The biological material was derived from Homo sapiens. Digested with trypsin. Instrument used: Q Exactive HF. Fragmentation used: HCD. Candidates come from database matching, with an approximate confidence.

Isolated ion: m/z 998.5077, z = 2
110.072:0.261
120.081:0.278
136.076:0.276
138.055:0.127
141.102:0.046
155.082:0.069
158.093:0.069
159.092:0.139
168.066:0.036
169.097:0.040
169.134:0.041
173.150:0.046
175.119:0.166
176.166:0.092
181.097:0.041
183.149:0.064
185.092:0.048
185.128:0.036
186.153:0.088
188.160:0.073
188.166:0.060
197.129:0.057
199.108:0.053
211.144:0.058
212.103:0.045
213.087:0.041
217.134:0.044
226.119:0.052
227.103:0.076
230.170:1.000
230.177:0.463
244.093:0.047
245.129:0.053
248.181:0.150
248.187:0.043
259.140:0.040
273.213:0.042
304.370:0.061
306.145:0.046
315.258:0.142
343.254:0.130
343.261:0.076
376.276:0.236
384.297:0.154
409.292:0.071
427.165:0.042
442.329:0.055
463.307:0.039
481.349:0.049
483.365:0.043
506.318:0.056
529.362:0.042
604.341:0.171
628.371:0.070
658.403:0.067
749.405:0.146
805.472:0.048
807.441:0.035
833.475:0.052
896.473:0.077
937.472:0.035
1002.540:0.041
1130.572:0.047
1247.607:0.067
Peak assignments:
175.119,y1+
604.341,y6+
937.472,y9+
1247.607,y11+
343.254,b1+
506.318,b2+
749.405,b4+
896.473,b5+
1130.572,b7+
158.093,y1-NH3+
259.140,y2-NH3+
315.258,a1+
120.081,F immonium
136.076,Y immonium
230.170,whole tag
Rank 1: [TMT6plex]-LYQDFYAFDLSGATR (firm, 99%)
Modified residues: a TMT 6/10/11-plex tag on the N-terminus; Share of listed intensity explained: 42%; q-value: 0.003; Protein match: Integrator complex assembly factor WDR73 (WDR73, Q6P4I2); Residues: 14-28; Species: Homo sapiens; Observed mass: 1995.001 Da